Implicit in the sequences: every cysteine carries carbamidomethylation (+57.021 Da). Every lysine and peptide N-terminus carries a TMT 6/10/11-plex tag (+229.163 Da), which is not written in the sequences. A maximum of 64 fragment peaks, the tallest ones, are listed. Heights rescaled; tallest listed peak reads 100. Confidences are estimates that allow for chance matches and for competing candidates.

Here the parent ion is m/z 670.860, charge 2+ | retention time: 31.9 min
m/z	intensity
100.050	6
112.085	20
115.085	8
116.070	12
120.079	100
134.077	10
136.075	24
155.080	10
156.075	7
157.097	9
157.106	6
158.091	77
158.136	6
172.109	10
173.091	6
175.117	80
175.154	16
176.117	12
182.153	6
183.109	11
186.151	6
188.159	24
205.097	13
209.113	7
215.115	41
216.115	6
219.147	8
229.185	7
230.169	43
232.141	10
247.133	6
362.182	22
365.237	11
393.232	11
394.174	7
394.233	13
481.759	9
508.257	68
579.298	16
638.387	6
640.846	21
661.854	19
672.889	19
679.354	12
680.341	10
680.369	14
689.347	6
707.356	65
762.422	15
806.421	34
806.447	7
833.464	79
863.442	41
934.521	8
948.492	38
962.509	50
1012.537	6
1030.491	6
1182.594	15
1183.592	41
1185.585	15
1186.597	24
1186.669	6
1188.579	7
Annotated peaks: 175.117 (y1 +R) | 232.141 (y2 +G) | 762.422 (y7) | 833.464 (y8 +A) | 948.492 (y9 +D) | 393.232 (b1 +Y) | 508.257 (b2 +D) | 579.298 (b3 +A) | 707.356 (b4 +Q) | 806.421 (b5 +V) | 863.442 (b6 +G) | 962.509 (b7 +V) | 157.106 (y1-H2O) | 158.091 (y1-NH3) | 215.115 (y2-NH3) | 362.182 (y3-NH3) | 689.347 (b4-H2O) | 365.237 (a1) | 679.354 (a4) | 934.521 (a7) | 661.854 (p-H2O^2+) | 157.097 (int(VG)) | 205.097 (int(FG)) | 112.085 (imm R-NH3) | 120.079 (imm F) | 136.075 (imm Y) | 230.169 (tag ion)
Candidate: YDAQVGVFGR
How sure: very strong
Formula: C58[13C]4H94N15[15N]O17
Intensity explained: 69%
Backbone bonds with an ion: 9 of 9
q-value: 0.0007
Precursor neutral mass: 1339.705 Da

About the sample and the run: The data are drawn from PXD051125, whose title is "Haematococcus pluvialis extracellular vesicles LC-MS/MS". Conditions of this sample: organism: Haematococcus pluvialis; material: extracellular vesicles from culture medium; treatment: high light (350 µmol/m2/s) and sodium acetate (45 mM) stress; extract: exosome protein extraction kit, tryptic peptides; method: TMT labelling, HPLC fractionation, LC-MS/MS. Digest: trypsin.